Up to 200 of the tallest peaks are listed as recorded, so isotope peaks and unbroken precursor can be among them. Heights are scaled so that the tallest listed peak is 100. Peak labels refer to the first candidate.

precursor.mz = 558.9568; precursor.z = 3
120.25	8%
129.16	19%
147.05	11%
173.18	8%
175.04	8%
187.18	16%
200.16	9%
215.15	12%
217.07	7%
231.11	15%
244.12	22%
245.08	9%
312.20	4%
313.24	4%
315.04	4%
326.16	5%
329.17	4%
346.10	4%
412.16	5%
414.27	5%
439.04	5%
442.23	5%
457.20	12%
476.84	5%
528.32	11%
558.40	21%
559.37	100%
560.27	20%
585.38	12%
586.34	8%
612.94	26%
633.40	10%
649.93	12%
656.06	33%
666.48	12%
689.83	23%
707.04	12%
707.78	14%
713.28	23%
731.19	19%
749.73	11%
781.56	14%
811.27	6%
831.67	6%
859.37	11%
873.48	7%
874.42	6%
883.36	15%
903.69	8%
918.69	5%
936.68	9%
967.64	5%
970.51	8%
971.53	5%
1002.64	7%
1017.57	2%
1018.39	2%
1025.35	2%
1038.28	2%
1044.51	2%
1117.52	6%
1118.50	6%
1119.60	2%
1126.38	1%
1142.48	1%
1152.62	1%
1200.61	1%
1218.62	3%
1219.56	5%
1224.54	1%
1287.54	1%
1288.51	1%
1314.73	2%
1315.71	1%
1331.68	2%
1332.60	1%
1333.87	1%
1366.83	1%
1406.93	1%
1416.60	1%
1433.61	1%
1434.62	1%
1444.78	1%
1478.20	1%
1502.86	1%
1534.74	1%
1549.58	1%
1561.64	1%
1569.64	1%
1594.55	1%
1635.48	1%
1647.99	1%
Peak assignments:
- y1 +K, 147.05
- y7, 873.48
- y9 +DE, 1117.52
- y10 +T, 1218.62
- y11 +L, 1331.68
- y11++, 666.48
- y12++ +E, 731.19
- y13++ +T, 781.56
- b2 +IT, 215.15
- b4 +EL, 457.20
- b11, 1287.54
- y1-H2O, 129.16
- y10-H2O, 1200.61
- y11-NH3, 1314.73
- b3-H2O, 326.16
- a2, 187.18
- y11-NH3 13C, 1315.71
- y11 13C, 1332.60
Ranking:
  ITELTDEEAERLQK (prob. 0.99)
Calculated mass: 1673.8472 Da
Backbone bonds with an ion: 8 of 13
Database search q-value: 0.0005
Order taken from the database: D6-E7, E8-R11, L12-Q13

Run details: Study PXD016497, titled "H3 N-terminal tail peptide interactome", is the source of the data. Sample origin: Xenopus laevis. The proteins were cleaved with trypsin. Recorded with HCD fragmentation (instrument: Orbitrap Fusion). The fragment scans are low resolution (about ±0.5 m/z).